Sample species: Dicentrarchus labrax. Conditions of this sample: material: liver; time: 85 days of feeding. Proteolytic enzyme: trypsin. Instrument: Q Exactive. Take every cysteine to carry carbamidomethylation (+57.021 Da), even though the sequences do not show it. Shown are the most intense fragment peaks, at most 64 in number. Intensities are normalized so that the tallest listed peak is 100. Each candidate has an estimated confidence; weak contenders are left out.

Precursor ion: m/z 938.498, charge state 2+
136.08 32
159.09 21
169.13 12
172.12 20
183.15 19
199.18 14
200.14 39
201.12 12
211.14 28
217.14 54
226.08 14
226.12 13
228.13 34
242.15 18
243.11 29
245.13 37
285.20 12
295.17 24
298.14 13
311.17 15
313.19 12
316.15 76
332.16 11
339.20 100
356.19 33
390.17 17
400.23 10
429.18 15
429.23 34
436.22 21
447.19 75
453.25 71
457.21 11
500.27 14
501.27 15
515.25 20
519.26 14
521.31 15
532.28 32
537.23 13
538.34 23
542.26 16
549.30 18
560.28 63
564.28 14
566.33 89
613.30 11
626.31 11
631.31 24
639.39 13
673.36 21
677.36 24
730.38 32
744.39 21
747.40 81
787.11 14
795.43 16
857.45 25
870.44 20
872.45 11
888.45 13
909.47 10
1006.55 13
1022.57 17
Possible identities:
  MISDLIASGIQPLQNLY, near certain, 99%
Mods: none
Elemental formula: C84H138N20O26S
Calculated mass: 1874.9812 Da
Share of listed intensity explained: 59%
Cleavages seen: 9 of 16
Source protein: Maleylacetoacetate isomerase (gstz1, A0A8P4G375)
Location: 102-118
Interpreted peaks:
136.08 32 immonium Y
159.09 21 ?
169.13 12 ?
172.12 20 ?
183.15 19 ?
199.18 14 ?
200.14 39 ?
201.12 12 ?
211.14 28 ?
217.14 54 a_2+
226.08 14 ?
226.12 13 ?
228.13 34 ?
242.15 18 ?
243.11 29 ?
245.13 37 b_2+
285.20 12 ?
295.17 24 y_2+
298.14 13 int(ISD-H2O)
311.17 15 ?
313.19 12 ?
316.15 76 int(ISD)
332.16 11 b_3+
339.20 100 int(IQP)
356.19 33 int(LQN)
390.17 17 ?
400.23 10 ?
429.18 15 b_4-H2O+
429.23 34 int(ISDL)
436.22 21 ?
447.19 75 b_4+
453.25 71 int(PLQN)
457.21 11 ?
500.27 14 ?
501.27 15 ?
515.25 20 ?
519.26 14 y_4-H2O+
521.31 15 ?
532.28 32 a_5+
537.23 13 ?
538.34 23 ?
542.26 16 b_5-H2O+
549.30 18 ?
560.28 63 b_5+
564.28 14 ?
566.33 89 int(PLQNL)
613.30 11 ?
626.31 11 ?
631.31 24 ?
639.39 13 ?
673.36 21 b_6+
677.36 24 ?
730.38 32 y_6-NH3+
744.39 21 b_7+
747.40 81 y_6+
787.11 14 ?
795.43 16 ?
857.45 25 ?
870.44 20 b_9-H2O+
872.45 11 ?
888.45 13 b_9+
909.47 10 ?
1006.55 13 ?
1022.57 17 ?